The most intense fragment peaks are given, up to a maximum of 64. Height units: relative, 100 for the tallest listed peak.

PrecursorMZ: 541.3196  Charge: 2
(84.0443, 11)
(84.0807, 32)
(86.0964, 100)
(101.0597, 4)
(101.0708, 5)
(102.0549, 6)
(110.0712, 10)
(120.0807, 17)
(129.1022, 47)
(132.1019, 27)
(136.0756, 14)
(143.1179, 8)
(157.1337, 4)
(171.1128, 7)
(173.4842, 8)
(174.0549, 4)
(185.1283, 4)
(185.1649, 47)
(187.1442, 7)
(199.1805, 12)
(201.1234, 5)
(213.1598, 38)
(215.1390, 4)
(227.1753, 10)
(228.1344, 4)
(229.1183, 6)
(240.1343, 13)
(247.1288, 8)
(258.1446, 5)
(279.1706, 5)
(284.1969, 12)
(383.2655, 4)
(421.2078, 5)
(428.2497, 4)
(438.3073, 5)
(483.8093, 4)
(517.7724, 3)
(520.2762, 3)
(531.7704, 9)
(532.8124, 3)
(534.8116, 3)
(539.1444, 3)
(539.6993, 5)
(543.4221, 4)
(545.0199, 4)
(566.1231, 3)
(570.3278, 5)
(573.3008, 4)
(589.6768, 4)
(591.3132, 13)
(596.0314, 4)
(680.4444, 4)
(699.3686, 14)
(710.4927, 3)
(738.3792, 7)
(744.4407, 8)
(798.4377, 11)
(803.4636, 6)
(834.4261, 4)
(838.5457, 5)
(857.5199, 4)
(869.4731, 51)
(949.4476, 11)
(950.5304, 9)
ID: VLAVEKYFL
ID confidence: very strong
Modified residues: none; Elemental formula: C54H84N10O13; Theoretical neutral mass: 1080.6219 Da; Mass error: +2.5 ppm; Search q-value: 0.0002; Taxon: Homo sapiens; Measured neutral mass: 1080.625 Da
Ions assigned: 84.0443 -> imm E-H2O; 84.0807 -> imm K-NH3; 86.0964 -> imm L/I; 102.0549 -> imm E; 120.0807 -> imm F; 132.1019 -> y1; 136.0756 -> imm Y; 143.1179 -> internal AV-CO; 157.1337 -> internal LA-CO; 171.1128 -> internal AV; 185.1283 -> internal LA; 185.1649 -> a2; 201.1234 -> internal VE-CO; 213.1598 -> b2; 229.1183 -> internal VE; 240.1343 -> internal EK-H2O; 258.1446 -> internal EK; 279.1706 -> y2; 284.1969 -> b3; 383.2655 -> b4; 421.2078 -> internal EKY; 428.2497 -> internal AVEK; 520.2762 -> internal VEKY; 570.3278 -> y4; 699.3686 -> y5; 798.4377 -> y6; 803.4636 -> b7; 869.4731 -> y7; 950.5304 -> b8

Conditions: Species of origin: Homo sapiens. Recorded for this sample: run type: fraction series; strain: SK-N-MC expressing HLA-A*02:01; material: cells; health: Ewing sarcoma; treatment: interferon gamma; dose: 100 IU/mL; time: 24 h; extract: HLA class I peptides (bb7.2 immunoprecipitation); fraction: 5. Enzyme: none (no digestion step). Instrument: Orbitrap Fusion; fragmentation: HCD.